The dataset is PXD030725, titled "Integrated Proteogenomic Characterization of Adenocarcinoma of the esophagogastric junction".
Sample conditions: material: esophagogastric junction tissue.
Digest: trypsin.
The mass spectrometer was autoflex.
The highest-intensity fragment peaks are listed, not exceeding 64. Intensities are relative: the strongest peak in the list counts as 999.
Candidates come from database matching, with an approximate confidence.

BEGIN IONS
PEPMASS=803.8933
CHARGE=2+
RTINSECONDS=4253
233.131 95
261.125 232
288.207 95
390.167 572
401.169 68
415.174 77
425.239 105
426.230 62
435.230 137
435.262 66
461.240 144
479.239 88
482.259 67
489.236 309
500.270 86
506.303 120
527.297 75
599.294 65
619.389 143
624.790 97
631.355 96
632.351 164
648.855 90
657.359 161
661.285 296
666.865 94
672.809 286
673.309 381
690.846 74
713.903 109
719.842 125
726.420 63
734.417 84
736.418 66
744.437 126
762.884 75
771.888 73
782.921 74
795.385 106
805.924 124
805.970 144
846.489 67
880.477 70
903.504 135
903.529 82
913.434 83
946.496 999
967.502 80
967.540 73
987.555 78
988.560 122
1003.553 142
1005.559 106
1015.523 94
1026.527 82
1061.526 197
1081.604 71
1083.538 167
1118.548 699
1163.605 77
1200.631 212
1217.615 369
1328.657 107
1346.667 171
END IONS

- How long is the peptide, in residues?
  14 amino acid residues.

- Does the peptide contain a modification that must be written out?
  Yes. The peptide carries the following: oxidation on M1.

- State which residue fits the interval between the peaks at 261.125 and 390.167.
  It works out to 129.042, which fits glutamate (E) (residue mass 129.043).

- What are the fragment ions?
  y2 288.21
y4 506.30
y5 619.39
y6 734.42
y8 946.50
y9 1061.53
y10 1118.55
y11 1217.62
y12 1346.67
b2 261.13
b3 390.17
b4 489.24
b6 661.29
y12-H2O 1328.66
b4-CH4SO 425.24
b5-CH4SO 482.26
a2 233.13
a4 461.24
prec-CH4SO(2+) 771.89
prec-NH3(2+) 795.39

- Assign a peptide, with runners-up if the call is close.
  M[+15.9949]LEVGDPDDLAFLR [secure, 99%]